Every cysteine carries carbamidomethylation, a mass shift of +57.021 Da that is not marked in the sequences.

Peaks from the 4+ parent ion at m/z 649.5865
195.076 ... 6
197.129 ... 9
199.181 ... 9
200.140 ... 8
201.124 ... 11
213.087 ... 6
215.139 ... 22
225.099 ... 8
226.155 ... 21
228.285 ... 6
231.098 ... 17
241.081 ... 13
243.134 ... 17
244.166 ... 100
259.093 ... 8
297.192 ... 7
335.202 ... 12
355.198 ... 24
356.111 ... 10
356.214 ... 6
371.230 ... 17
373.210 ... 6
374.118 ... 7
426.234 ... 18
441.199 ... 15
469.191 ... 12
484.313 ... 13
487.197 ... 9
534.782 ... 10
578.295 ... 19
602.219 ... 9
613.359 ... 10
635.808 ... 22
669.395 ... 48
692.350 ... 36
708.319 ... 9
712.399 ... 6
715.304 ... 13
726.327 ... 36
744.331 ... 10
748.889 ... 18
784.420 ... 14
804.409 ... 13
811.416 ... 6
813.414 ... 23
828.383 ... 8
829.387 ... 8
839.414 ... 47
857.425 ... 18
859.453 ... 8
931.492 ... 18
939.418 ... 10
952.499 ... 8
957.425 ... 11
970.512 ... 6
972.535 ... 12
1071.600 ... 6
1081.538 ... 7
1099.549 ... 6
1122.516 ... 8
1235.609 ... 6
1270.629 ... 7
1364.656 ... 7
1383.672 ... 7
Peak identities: y2 244.166, y6 669.395, b7-H2O 839.414, y12 2+ 692.350, b6-H2O 726.327, y3-H2O 355.198, y14 2+ 813.414, y11 2+ 635.808, internal EL-CO 215.139, y2-H2O 226.155, y10 2+ 578.295, y13 2+ 748.889, internal PAKE 426.234, b7 857.425, y8 931.492, a2 231.098, internal EL 243.134, internal IKE 371.230, y7 784.420, b2-H2O 241.081, internal IKEL 484.313, y14-H2O 2+ 804.409, y6 2+ 335.202, b4-H2O 469.191, b6 744.331, y9 2+ 534.782, b3-H2O 356.111, b4 487.197, b8-H2O 952.499, internal SH 225.099, internal AK 200.140, b2 259.093, b9-H2O 1081.538, b3 374.118, internal PAK 297.192, b9 1099.549, internal DP 213.087, y3 373.210, b8 970.512
Top hit: EEDIKELIEILDSHFDPAKEPK
Confidence: firm, 99%
Elemental formula: C116H183N27O40
Protein match: Exuperantia (692812, Q2F6A0)
Taxon: Bombyx mori
Observed mass: 2594.317 Da
Order not fixed by the main ion series: K5-E6, P17-K19, P21-K22

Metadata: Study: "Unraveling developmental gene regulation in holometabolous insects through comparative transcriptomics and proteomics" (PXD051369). Sample organism: Bombyx mori. Developmental time course of the silkworm Bombyx mori covering egg, larval, pupal and adult stages, profiled by paired proteomics and 3' RNA-seq from the same whole-animal samples. Five pooled replicates per timepoint were measured by label-free single-shot proteomics to characterise stage-specific protein dynamics and compare them with transcripts and with Drosophila melanogaster. Recorded for this sample: material: whole animal; time: egg, freshly laid (white); stage: egg. The sample was digested using trypsin. Fragmentation was carried out by HCD, with Orbitrap Exploris 480 as the instrument.